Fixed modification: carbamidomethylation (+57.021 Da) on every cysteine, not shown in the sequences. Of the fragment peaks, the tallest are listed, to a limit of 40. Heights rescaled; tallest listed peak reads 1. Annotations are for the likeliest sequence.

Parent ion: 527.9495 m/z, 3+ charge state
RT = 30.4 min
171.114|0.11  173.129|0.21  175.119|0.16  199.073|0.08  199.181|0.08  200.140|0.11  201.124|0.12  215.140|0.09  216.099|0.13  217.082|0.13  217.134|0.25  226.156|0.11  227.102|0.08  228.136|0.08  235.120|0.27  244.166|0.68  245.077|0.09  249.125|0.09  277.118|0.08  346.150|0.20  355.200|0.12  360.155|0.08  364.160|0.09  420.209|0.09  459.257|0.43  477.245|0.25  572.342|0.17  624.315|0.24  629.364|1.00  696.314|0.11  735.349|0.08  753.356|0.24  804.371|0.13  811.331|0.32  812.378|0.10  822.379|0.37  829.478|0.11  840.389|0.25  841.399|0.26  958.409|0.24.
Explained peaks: int(LG) 171.114, int(SL-CO) 173.129, int(ES-H2O) 199.073, int(SL) 201.124, int(SQ) 216.099, int(ES) 217.082, y2-H2O 226.156, int(PE) 227.102, b2 235.120, y2 244.166, int(FE-CO) 249.125, int(FE) 277.118, b3-H2O 346.150, y3-NH3 355.200, b3 364.160, y4 459.257, b4 477.245, y5 572.342, b5 624.315, y6 629.364, b6-H2O 735.349, b6 753.356, b7-H2O 822.379, y8 829.478, b7 840.389, b7 isotope 841.399
Proposed peptide: HPEIFESLGISQPK, firm, 99%
Formula: C72H112N18O22 | Calculated monoisotopic mass: 1580.8199 Da | Error: +4.3 ppm | Bonds covered: 10 of 13 | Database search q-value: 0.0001 | Residues whose order the peaks leave open: H1-P2, S11-Q12, P13-K14

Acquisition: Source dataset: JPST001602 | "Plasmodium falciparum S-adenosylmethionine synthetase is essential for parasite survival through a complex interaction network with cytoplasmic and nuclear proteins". Conditions of this sample: organism: Plasmodium falciparum; strain: NF54; extract: streptavidin pull-down of biotinylated proteins; method: nanoLC-MS/MS Orbitrap Exploris 480 DDA positive mode. Enzyme: trypsin. MS/MS fragmentation: HCD.